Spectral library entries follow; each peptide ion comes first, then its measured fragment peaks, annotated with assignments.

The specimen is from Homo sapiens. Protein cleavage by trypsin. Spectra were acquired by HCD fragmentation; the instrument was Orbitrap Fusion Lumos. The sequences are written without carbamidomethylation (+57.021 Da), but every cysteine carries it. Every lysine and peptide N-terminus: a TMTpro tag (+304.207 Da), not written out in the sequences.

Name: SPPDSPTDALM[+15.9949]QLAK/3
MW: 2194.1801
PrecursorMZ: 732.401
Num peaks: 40
136.075 108
165.069 57
166.053 53
178.409 999
180.102 51
276.101 150 int(M[+15.9949]Q)
296.124 105 int(PTD-18)
305.214 61 tag ion
314.134 205 int(PTD)
385.172 96 int(PTDA)
389.185 122 int(LM[+15.9949]Q)
392.246 423 b1
434.230 59
451.320 454 y1
484.754 53
522.357 879 y2
533.262 66
542.268 220
551.273 138
552.367 55
577.786 151
586.791 235
635.442 317 y3
643.334 55
701.379 266 b4
707.390 65
710.299 124
746.474 102 y4-17
763.500 171 y4
770.401 81 b5-18
781.337 60
781.409 115
788.411 552 b5
846.536 112 y5-64
889.497 58
910.535 111 y5
986.510 62 b7
1101.539 149 b8
1172.576 223 b9
1285.659 137 b10
Chance of being right: 0.99